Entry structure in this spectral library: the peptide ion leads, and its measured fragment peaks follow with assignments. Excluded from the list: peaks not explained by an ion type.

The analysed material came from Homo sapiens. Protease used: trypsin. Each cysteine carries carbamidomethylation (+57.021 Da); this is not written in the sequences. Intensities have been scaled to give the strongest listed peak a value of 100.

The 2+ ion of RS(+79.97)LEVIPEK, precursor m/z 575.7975
373.212[24] [y3]
468.254[4] [b4-H3PO4]
526.810[100] [precursor-H3PO4++]
566.240[7] [b4]
567.344[5] [y5-H2O]
585.357[10] [y5]
665.303[14] [b5]
680.409[9] [b6-H3PO4]
778.388[42] [b6]
1004.486[17] [b8]
Confidence: 0.95

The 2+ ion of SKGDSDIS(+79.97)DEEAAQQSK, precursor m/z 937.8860
362.208[94] [y3]
490.266[66] [y4]
590.248[42] [b6]
632.340[100] [y6]
685.311[22] [b7-H2O]
703.321[31] [b7]
761.380[17] [y7]
815.854[42] [b16-H3PO4++]
887.368[48] [b9-H3PO4]
985.336[47] [b9]
1005.440[26] [y9]
1243.440[14] [b11]
1285.513[41] [y11]
1314.483[43] [b12]
1389.614[32] [y13-H3PO4]
Confidence: 0.98